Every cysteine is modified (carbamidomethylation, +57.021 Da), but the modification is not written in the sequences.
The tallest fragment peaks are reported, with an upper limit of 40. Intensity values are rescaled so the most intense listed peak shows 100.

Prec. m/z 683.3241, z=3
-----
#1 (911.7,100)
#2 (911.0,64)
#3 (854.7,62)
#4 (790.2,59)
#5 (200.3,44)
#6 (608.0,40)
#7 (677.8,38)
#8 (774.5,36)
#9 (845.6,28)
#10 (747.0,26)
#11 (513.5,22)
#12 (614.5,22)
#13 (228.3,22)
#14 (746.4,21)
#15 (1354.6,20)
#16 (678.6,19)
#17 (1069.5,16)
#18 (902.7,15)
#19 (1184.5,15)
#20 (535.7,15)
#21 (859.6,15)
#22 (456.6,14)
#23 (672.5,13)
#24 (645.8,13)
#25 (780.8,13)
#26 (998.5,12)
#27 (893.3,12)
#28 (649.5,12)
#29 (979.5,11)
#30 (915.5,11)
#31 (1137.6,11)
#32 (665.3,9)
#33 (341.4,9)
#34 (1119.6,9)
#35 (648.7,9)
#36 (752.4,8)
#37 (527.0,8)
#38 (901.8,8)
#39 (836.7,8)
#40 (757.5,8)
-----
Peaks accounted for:
ion	m/z
y5	513.5
y6 +T	614.5
y7 +C	774.5
y8++ +H	456.6
y9 +S	998.5
y10 +A	1069.5
y10++	535.7
y11 +D	1184.5
y12++ +L	649.5
y13 +G	1354.6
y14++ +H	746.4
y15++ +S	790.2
y16++ +E	854.7
y17++ +L	911.0
y17+++	608.0
y18+++ +I	645.8
b2 +NI	228.3
b3 +L	341.4
b9	979.5
b11 +AS	1137.6
y7-NH3	757.5
y16-H2O++	845.6
b11-H2O	1119.6
a2	200.3
a8	836.7
Likeliest peptide: NILESHGLDASHCTPSGPR (prob. 99%)
Mods: only the fixed ones | Chemical formula: C84H134N28O30S | Calculated mass: 2046.9541 Da | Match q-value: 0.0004 | Neutral mass: 2046.950 Da | Order not shown by the fragments: P15-R19

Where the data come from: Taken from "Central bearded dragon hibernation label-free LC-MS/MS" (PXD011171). Taxon: Pogona vitticeps. Digested with trypsin. Which instrument? Orbitrap Fusion Lumos. Fragment tolerance: 0.5 m/z.